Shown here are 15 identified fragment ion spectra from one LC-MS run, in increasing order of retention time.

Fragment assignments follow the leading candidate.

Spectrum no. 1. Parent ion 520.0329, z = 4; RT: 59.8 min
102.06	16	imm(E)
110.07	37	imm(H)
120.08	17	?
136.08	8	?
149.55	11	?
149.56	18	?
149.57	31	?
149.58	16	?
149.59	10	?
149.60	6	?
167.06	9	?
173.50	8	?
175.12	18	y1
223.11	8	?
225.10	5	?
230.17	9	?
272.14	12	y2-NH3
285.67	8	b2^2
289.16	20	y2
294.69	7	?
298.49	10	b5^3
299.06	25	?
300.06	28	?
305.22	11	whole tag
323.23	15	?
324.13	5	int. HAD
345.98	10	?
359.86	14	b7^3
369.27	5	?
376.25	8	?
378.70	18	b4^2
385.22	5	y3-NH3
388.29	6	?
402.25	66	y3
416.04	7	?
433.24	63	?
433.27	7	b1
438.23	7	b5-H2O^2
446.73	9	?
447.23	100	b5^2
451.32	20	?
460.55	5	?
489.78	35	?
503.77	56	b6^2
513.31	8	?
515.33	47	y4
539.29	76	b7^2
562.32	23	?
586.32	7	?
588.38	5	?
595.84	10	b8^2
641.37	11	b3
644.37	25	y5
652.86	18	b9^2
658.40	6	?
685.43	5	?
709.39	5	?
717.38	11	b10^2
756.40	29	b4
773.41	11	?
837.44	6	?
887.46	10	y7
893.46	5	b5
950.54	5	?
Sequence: (+304.21)-QHADHLALNEEIINR (prob. 99%)
Error: -0.6 ppm
Bond coverage: 14 of 14
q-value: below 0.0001
Organism: Mus musculus
Neutral mass: 2076.102 Da

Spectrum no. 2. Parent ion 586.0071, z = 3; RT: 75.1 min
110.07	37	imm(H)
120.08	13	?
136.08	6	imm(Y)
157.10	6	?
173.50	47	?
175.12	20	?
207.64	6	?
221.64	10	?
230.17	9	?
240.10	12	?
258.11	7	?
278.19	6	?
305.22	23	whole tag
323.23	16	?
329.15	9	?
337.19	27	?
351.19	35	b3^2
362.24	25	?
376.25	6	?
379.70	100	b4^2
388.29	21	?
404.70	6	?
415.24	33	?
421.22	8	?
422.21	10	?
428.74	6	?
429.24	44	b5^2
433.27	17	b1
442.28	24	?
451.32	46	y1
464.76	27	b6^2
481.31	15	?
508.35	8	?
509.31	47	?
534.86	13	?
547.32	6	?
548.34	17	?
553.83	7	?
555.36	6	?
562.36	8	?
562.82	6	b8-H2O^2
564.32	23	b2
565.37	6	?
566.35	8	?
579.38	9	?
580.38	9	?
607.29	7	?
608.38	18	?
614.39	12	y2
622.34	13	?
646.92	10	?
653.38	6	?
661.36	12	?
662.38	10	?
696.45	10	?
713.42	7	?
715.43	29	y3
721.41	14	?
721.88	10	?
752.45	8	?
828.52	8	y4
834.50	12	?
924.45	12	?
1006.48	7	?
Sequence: (+304.21)-QMHGVAITYK(+304.21) (prob. 99%)
Error: -0.2 ppm
Bond coverage: 9 of 9
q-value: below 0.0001
Organism: Mus musculus
Neutral mass: 1754.999 Da

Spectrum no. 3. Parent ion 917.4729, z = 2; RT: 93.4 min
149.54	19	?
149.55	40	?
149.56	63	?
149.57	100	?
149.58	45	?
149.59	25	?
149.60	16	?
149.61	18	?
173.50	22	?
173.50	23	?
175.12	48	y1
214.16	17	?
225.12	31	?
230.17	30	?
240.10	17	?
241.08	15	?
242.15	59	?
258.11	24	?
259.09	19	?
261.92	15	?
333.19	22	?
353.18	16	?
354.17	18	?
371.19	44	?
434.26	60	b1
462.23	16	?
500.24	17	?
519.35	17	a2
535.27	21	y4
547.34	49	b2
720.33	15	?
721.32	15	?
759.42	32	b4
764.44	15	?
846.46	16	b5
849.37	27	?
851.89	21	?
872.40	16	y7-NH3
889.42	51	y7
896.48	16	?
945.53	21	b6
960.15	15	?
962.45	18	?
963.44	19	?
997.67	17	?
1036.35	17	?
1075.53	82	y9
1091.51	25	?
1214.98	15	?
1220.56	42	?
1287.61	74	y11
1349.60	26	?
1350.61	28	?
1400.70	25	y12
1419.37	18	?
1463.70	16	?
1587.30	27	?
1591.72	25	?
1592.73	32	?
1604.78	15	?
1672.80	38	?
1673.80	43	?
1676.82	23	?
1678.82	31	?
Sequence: (+304.21)-ELPDSVPQEC(+57.02)TVR (prob. 99%)
Error: +2.7 ppm
Bond coverage: 7 of 12
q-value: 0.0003
Organism: Mus musculus
Neutral mass: 1832.931 Da

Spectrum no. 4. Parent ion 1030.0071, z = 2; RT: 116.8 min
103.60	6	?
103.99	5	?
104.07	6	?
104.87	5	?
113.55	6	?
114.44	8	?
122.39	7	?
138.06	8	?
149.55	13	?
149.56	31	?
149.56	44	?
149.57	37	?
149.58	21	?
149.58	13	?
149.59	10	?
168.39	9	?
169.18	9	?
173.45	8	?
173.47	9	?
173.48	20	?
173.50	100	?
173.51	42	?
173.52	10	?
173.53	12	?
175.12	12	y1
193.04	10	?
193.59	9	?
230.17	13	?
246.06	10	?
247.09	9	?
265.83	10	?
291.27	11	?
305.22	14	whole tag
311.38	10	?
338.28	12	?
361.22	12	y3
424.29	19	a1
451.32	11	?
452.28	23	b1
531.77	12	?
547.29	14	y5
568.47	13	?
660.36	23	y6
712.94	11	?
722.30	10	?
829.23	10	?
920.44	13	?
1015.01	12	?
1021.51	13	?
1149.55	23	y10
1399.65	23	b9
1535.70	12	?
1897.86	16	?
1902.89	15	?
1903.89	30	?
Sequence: (+304.21)-FSNQETC(+57.02)VEIGESVR (prob. 90%)
Error: -0.8 ppm
Bond coverage: 6 of 14
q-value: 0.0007
Neutral mass: 2058.000 Da

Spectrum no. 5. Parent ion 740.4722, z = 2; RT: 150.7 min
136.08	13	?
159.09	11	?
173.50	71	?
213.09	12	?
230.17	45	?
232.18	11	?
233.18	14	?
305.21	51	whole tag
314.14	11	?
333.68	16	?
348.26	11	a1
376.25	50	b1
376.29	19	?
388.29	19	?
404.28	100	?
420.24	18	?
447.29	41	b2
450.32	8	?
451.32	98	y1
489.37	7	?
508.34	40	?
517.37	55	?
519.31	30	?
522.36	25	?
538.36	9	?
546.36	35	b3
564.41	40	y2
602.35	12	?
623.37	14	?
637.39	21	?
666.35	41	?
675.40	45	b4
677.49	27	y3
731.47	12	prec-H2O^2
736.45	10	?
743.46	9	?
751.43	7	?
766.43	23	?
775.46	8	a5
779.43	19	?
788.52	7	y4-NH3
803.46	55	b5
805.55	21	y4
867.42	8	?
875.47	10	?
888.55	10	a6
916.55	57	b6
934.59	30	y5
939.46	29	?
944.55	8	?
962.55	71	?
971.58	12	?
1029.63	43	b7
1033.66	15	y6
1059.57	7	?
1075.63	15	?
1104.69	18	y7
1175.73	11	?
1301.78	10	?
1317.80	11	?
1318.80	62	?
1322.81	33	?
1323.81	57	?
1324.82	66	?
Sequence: (+304.21)-AAVEQLLK(+304.21) (prob. 99%)
Error: -1.3 ppm
Bond coverage: 7 of 7
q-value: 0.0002
Organism: Mus musculus
Neutral mass: 1478.930 Da

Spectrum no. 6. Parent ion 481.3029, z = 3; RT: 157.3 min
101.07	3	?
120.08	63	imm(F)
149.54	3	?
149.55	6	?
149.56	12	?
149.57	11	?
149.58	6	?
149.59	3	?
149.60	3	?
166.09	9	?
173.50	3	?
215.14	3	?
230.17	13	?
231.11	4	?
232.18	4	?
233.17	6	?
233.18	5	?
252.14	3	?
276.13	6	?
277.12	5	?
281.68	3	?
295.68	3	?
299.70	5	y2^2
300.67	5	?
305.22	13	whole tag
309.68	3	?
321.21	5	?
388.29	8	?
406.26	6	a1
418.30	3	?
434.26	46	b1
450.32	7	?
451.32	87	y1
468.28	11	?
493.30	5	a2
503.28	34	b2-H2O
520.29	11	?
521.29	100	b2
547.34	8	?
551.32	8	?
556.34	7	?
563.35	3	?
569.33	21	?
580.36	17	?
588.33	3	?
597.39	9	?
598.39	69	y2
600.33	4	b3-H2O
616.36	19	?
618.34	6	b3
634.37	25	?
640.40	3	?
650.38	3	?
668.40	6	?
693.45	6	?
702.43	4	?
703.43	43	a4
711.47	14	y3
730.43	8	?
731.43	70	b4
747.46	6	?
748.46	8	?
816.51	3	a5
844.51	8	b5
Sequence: (+304.21)-ESPLLFK(+304.21) (prob. 99%)
Error: +2.2 ppm
Bond coverage: 6 of 6
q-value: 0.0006
Organism: Mus musculus
Neutral mass: 1440.887 Da

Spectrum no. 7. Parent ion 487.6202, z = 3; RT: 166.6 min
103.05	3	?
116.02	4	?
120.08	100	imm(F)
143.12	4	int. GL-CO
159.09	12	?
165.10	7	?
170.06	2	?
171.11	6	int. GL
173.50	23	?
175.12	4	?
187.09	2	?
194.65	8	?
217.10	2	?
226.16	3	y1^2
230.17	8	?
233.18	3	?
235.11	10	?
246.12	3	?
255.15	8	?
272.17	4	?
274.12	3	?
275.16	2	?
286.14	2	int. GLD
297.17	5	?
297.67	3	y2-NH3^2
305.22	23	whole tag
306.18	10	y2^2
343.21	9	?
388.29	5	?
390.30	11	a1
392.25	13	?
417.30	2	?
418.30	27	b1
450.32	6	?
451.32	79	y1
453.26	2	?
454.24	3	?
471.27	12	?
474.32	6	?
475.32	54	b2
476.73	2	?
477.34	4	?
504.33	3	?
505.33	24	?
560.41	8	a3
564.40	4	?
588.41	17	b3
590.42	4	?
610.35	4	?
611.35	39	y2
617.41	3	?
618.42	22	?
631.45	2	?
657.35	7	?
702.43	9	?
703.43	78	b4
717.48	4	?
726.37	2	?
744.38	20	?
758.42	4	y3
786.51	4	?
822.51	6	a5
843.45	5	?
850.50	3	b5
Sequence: (+304.21)-IGLDFC(+57.02)K(+304.21) (prob. 99%)
Error: +2.3 ppm
Bond coverage: 6 of 6
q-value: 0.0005
Neutral mass: 1459.839 Da

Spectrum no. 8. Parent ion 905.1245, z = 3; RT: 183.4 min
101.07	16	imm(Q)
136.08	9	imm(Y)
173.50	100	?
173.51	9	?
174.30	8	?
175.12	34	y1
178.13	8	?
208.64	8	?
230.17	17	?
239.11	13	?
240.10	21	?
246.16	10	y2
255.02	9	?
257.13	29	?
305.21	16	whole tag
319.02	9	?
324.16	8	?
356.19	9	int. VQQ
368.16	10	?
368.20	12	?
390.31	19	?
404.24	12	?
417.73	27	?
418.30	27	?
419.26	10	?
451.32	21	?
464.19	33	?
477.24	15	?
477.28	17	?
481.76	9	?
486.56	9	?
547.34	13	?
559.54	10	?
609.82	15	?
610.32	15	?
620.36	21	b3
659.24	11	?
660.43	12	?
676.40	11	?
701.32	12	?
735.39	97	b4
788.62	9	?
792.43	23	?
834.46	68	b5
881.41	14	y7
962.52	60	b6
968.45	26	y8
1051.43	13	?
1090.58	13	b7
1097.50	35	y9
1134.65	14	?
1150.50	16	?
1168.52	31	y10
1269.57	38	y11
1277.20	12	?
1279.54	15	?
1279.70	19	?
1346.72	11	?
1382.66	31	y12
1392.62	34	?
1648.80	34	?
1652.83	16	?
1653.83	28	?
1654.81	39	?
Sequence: (+304.21)-SVEDVQQQILTAESTNQEYAR (prob. 99%)
Error: -0.4 ppm
Bond coverage: 13 of 20
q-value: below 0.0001
Organism: Mus musculus
Neutral mass: 2712.352 Da

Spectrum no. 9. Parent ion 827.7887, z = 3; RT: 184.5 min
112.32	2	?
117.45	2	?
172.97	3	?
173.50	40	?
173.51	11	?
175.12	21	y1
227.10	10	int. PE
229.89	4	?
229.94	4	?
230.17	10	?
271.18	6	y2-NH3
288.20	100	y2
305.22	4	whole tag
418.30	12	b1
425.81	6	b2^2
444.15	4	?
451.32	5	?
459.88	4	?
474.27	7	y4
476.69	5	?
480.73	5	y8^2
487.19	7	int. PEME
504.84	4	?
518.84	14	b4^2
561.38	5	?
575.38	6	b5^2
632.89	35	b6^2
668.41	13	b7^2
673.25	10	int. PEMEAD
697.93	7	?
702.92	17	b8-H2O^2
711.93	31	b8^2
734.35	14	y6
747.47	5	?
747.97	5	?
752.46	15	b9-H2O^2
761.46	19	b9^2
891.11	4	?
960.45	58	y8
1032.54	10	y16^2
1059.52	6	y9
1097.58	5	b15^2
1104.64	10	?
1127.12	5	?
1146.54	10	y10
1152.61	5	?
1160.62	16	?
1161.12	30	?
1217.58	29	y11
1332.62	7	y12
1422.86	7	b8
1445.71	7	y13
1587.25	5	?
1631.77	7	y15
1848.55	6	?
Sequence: (+304.21)-LK(+304.21)GEIDASVPEMEADLR (prob. 99%)
Error: +0.0 ppm
Bond coverage: 12 of 16
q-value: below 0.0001
Organism: Mus musculus
Neutral mass: 2480.344 Da

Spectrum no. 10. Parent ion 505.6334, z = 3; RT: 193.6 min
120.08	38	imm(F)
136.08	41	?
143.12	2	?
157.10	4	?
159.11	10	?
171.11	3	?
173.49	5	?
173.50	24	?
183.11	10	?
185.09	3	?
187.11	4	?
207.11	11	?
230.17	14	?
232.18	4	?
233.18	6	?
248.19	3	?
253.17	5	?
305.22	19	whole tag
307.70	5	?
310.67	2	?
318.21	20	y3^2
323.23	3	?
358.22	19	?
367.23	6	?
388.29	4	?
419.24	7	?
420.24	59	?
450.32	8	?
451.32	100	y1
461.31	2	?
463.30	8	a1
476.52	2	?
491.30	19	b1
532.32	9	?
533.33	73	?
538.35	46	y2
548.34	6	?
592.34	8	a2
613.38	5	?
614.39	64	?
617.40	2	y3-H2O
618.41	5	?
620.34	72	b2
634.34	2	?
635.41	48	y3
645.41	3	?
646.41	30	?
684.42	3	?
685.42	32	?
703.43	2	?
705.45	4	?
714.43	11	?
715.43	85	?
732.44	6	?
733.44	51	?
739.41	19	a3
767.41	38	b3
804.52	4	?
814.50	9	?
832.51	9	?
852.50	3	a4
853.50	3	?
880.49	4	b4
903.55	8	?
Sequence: (+304.21)-WEFIPSK(+304.21) (prob. 99%)
Error: -0.4 ppm
Bond coverage: 6 of 6
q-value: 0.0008
Organism: Mus musculus
Neutral mass: 1513.878 Da

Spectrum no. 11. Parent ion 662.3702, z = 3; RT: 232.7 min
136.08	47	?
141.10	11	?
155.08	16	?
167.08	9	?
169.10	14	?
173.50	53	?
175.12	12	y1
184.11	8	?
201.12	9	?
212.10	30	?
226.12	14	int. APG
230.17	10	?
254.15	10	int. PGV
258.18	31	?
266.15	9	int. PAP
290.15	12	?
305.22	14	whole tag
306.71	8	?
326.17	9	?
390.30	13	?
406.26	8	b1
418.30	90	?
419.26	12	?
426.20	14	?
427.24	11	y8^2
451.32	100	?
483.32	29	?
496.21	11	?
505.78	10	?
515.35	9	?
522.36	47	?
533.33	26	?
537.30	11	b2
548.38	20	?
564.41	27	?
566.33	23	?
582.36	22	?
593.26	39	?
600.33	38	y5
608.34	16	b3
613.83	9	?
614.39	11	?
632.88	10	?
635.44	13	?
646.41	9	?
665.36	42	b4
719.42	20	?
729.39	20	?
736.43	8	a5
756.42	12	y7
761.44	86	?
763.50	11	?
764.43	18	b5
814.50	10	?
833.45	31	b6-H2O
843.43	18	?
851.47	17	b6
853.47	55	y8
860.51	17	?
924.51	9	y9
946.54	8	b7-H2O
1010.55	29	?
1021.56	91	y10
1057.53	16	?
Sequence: (+304.21)-TMAGVSLPAPGVPAWAR (prob. 99%)
Error: -0.1 ppm
Bond coverage: 12 of 16
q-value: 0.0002
Organism: Mus musculus
Neutral mass: 1984.089 Da

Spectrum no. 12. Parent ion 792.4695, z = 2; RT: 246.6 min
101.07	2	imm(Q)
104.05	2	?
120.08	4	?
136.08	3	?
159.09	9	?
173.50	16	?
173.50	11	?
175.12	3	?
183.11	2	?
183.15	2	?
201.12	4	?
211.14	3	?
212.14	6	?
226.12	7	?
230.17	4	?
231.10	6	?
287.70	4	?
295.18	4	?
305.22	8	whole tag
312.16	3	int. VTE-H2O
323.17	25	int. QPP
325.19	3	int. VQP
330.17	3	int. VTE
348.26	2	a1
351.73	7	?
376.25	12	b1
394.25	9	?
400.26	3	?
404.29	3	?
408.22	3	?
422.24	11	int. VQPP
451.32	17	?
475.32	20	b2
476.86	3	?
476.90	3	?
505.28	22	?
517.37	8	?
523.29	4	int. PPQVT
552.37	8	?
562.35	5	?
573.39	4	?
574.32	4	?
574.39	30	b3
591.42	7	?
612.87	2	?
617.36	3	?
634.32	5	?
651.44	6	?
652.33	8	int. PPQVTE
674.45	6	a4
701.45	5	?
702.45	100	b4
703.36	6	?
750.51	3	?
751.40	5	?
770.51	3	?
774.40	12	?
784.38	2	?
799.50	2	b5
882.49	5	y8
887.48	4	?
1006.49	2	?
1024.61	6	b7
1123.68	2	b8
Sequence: (+304.21)-AVVQPPQVTEVL (prob. 99%)
Error: -0.7 ppm
Bond coverage: 7 of 11
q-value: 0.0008
Organism: Mus musculus
Neutral mass: 1582.924 Da

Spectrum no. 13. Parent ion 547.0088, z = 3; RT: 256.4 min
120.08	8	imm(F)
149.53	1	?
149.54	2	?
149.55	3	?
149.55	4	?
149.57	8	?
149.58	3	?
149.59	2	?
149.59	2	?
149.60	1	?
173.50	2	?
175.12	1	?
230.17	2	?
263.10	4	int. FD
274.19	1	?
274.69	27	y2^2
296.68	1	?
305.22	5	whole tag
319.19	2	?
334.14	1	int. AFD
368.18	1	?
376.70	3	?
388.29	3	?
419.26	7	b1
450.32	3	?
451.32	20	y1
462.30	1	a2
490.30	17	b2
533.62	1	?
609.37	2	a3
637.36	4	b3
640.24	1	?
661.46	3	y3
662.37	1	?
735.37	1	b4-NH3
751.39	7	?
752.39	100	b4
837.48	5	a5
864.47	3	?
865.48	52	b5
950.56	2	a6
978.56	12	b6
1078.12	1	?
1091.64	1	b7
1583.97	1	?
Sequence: (+304.21)-NAFDLLLPK(+304.21) (prob. 99%)
Error: +2.7 ppm
Bond coverage: 8 of 8
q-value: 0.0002
Organism: Mus musculus
Neutral mass: 1638.005 Da

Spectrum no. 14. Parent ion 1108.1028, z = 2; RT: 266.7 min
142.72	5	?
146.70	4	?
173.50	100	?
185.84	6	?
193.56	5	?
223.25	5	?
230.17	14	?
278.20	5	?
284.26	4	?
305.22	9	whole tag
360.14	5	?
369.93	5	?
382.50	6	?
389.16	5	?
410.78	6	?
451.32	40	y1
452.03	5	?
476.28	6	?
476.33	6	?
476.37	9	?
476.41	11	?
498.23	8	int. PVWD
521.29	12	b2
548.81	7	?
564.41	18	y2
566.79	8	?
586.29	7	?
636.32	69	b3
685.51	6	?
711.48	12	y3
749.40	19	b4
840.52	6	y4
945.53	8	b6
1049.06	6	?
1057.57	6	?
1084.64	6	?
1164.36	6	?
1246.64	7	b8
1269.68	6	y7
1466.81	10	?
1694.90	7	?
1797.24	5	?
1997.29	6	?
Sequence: (+304.21)-TDDIPVWDQEFLK(+304.21) picked at isotope +1 (prob. 90%)
Bond coverage: 9 of 12
Neutral mass: 2214.191 Da (M+1 peak)

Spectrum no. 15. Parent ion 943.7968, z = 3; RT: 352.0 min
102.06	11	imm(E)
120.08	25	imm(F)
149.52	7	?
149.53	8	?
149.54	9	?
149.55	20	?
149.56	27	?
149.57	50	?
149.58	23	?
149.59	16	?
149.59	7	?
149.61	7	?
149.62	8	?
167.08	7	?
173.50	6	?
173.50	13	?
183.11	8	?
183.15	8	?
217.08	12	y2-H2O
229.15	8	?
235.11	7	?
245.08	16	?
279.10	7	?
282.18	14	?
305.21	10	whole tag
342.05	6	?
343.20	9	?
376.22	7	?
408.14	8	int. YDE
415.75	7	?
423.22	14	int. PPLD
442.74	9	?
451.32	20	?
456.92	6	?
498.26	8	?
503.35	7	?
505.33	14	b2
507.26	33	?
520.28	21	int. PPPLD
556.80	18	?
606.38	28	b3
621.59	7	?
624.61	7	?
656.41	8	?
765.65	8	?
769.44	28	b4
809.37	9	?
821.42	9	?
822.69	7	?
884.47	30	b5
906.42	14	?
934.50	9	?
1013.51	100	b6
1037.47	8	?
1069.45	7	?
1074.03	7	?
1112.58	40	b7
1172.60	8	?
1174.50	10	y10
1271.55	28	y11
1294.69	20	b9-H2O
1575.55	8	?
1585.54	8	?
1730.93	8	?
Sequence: (+304.21)-SLTYDEVISFVPPPLDQEEMES (prob. 90%)
Error: +1.7 ppm
Bond coverage: 8 of 21
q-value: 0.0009
Organism: Mus musculus
Neutral mass: 2828.369 Da

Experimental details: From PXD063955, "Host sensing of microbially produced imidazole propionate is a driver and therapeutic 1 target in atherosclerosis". The sample was sourced from Mus musculus. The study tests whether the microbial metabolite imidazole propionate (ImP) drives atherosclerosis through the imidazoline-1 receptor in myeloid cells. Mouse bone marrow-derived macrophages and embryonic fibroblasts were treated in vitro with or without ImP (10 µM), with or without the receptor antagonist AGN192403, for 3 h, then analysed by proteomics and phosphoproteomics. Peptides were produced with trypsin as the protease. The measurements used Orbitrap Fusion as the mass spectrometer and HCD for fragmentation.